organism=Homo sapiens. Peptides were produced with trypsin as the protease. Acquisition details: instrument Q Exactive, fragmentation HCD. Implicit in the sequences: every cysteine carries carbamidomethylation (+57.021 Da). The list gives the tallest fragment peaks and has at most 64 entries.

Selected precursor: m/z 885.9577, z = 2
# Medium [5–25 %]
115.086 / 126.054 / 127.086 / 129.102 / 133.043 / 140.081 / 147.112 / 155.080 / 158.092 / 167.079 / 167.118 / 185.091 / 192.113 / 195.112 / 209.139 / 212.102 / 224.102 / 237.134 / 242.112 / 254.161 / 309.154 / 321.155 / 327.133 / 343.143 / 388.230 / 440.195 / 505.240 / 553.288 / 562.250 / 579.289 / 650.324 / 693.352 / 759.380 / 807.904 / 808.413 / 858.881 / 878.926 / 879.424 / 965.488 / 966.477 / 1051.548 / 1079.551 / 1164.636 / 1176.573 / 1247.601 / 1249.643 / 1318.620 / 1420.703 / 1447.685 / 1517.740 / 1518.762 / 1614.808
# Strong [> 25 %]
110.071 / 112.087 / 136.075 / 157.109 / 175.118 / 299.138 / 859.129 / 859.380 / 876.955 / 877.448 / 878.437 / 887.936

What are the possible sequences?
RPPPNMICLLGPSYR
Chance of being right: 99%

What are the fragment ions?
112.087: imm R-NH3, 133.043: imm C(cam), 136.075: imm Y, 157.109: y1-H2O, 158.092: y1-NH3, 175.118: y1, 224.102: internal-GPS-H2O, 237.134: b2-NH3, 242.112: internal-GPS, 254.161: b2, 309.154: internal-PPN, 321.155: y2-NH3, 343.143: internal-PNM, 440.195: internal-PPNM, 505.240: y4-NH3, 579.289: y5, 693.352: b6, 759.380: y13^2, 807.904: y14^2, 876.955: parent-H2O^2, 877.448: parent-NH3^2, 965.488: y8, 966.477: b8, 1051.548: a9, 1079.551: b9, 1249.643: b11, 1420.703: y12, 1517.740: y13, 1614.808: y14

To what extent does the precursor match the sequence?
m/z (calc) = 885.9607; error = -3.4 ppm.

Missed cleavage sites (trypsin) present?
No.

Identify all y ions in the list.
y1, y5, y8, y12, y13 and y14.

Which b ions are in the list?
b2, b6, b8, b9 and b11.